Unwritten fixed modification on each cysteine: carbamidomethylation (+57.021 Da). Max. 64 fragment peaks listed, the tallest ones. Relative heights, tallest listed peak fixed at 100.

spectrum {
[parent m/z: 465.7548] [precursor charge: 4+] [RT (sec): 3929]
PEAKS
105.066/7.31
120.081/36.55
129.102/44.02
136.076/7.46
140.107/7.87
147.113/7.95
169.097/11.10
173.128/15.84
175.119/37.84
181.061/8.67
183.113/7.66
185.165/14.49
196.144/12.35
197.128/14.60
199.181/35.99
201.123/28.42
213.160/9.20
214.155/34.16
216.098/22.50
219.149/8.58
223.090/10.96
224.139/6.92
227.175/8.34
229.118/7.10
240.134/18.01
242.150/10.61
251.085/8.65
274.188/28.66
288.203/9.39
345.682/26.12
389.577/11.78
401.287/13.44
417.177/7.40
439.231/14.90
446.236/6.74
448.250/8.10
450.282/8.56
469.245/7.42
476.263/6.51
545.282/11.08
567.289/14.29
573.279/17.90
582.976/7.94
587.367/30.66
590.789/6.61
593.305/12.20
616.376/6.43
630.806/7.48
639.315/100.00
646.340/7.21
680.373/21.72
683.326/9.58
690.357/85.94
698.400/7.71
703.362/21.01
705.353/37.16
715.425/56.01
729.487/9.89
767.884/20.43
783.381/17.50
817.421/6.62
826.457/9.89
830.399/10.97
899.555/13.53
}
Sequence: IIVEKPFGRDLQSSDR
Confidence: 0.99
Modifications: none | Calculated monoisotopic mass: 1858.9901 Da | Explained intensity: 32% | Bond coverage: 8 of 15 | Protein match: Glucose-6-phosphate 1-dehydrogenase (G6PD, P11413) | Organism: Homo sapiens | Measured neutral mass: 1858.990 Da | Residues the ladder does not order: F7-D10, L11-D15
Peak labels:
| m/z | ion |
|---|---|
| 639.315 | y11++ |
| 175.119 | y1 |
| 705.353 | y6 |
| 120.081 | F immonium |
| 199.181 | a2 |
| 703.362 | y12++ |
| 767.884 | y13++ |
| 573.279 | internal PFGRD |
| 545.282 | y14+++ |
| 227.175 | b2 |
| 582.976 | y15+++ |
| 630.806 | y11-NH3++ |
| 469.245 | y12+++ |
| 817.421 | y14++ |
| 590.789 | y10++ |

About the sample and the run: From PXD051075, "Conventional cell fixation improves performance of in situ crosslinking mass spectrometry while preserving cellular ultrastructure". Species listed for the study: Escherichia coli and Homo sapiens. For digestion, trypsin was used. Setup: Orbitrap Eclipse, HCD.